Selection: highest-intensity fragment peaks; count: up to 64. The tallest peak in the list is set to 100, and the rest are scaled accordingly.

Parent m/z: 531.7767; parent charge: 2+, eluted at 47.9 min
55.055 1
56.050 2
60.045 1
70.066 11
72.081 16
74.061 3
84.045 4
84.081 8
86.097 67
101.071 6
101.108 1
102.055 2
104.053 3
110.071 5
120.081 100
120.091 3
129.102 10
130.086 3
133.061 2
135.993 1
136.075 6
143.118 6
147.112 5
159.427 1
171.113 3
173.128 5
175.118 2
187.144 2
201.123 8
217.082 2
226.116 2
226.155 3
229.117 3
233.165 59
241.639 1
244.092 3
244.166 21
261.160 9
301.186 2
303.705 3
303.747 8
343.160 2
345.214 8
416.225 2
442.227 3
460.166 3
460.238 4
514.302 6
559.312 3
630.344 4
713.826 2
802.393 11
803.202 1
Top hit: FLGDAVDTPK
How sure: 0.99
Modified residues: none; Formula: C48H75N11O16; Explained intensity: 81%; Protein's organism: Fructobacillus tropaeoli; Order taken from the database: F1-L2, G3-D4
Annotated peaks: 120.081 imm F, 86.097 imm L/I, 233.165 a2, 244.166 y2, 72.081 imm V, 802.393 y8, 70.066 imm P, 129.102 y1-H2O, 261.160 b2, 345.214 y3, 84.081 imm K-NH3, 143.118 int. LG-CO, 147.112 y1, 460.238 y4, 630.344 y6, 559.312 y5, 130.086 y1-NH3, 74.061 imm T, 244.092 int. GDA, 171.113 int. LG, 226.155 y2-H2O, 442.227 y4-H2O, 217.082 int. DT, 343.160 int. GDAV, 101.108 imm K

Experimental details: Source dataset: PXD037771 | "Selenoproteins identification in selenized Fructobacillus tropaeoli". Sample origin: Fructobacillus tropaeoli. enzyme=trypsin. Setup: Q Exactive HF, HCD.